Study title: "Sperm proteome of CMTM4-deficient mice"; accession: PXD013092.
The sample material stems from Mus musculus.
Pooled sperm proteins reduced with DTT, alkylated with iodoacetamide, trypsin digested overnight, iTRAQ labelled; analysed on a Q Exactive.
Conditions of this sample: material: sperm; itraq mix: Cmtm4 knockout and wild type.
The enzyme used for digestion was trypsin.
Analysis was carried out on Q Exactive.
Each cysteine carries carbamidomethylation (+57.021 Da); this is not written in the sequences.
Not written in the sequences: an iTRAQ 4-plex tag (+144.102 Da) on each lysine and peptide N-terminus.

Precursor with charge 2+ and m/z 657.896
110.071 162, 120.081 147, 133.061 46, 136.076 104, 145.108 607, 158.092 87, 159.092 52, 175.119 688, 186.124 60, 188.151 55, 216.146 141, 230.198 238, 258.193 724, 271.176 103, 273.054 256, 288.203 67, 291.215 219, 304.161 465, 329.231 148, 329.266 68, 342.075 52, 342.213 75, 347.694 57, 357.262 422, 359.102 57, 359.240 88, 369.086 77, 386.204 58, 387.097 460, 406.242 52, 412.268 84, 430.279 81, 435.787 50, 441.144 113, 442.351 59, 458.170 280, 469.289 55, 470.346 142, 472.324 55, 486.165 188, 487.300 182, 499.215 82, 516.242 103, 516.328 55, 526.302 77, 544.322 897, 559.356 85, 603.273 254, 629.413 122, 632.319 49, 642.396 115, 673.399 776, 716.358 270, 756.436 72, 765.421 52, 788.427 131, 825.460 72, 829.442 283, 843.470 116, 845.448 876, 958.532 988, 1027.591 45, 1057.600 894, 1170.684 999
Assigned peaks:
intact tag: 145.108
y1-NH3: 158.092
y1: 175.119
a1: 230.198
b1: 258.193
y2-NH3: 271.176
y2: 288.203
a2: 329.266
y3-NH3: 342.213
b2: 357.262
y3: 359.240
y7-NH3 2+: 386.204
a3: 442.351
b3: 470.346
y4: 472.324
y5: 559.356
b5: 642.396
y6: 673.399
b6: 756.436
y7: 788.427
b7-H2O: 825.460
b7: 843.470
y8: 845.448
y9: 958.532
b9: 1027.591
y10: 1057.600
Suggested sequence: LVLGDNSLAIR
Estimated probability: 99%
Molecular formula: C55[13C]3H103N16[15N]O17
Calculated mass: 1313.7789 Da
Share of listed intensity explained: 53%
Bonds covered: 10 of 10
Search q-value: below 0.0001
From protein: Aspartate aminotransferase, cytoplasmic (Got1, P05201)
Position in protein: 87-97
Precursor neutral mass: 1313.777 Da
Stretches of unproven order: none